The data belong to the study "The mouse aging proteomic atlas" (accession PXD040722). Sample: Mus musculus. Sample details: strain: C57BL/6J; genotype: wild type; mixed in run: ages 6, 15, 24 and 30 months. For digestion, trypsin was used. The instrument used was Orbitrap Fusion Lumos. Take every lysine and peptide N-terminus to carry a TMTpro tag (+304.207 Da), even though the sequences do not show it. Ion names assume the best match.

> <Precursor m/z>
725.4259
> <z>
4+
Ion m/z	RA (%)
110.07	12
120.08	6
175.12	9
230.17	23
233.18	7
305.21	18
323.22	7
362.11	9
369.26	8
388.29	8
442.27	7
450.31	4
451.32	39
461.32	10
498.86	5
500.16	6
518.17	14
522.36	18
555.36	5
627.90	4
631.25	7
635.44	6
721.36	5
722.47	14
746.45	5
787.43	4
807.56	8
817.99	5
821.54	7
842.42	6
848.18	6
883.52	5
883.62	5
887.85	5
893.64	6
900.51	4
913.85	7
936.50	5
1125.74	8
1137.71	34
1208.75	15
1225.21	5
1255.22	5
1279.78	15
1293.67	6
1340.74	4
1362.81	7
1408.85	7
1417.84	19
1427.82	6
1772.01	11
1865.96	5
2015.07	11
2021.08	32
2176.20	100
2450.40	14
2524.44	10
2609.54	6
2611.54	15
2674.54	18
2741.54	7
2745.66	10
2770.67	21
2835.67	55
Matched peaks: 451.32: y1 +K, 883.62: y2 +K, 498.86: y3++ +L, 1125.74: y4 +E, 627.90: y5++ +E, 369.26: b1++ +K, 461.32: b3++ +AI, 1137.71: b5 +TD, 1208.75: b6 +A, 1279.78: b7 +A, 787.43: b9++ +M[Oxidation]M[Oxidation], 1408.85: y7-CH4SO, 1362.81: b8-CH4SO, 893.64: a3, 305.21: whole tag
Match: KAITDAAM[Oxidation]M[Oxidation]AEELKK, 99%
Modified residues: oxidation on M8 and oxidation on M9; Molecular formula: C102[13C]28H224N22[15N]8O37S2; Theoretical neutral mass: 2897.6712 Da; Precursor mass error: +1.1 ppm; Explained intensity: 24%; Bonds covered: 11 of 14; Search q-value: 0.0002; Observed mass: 2897.674 Da; Stretches of unproven order: A2-I3, T4-D5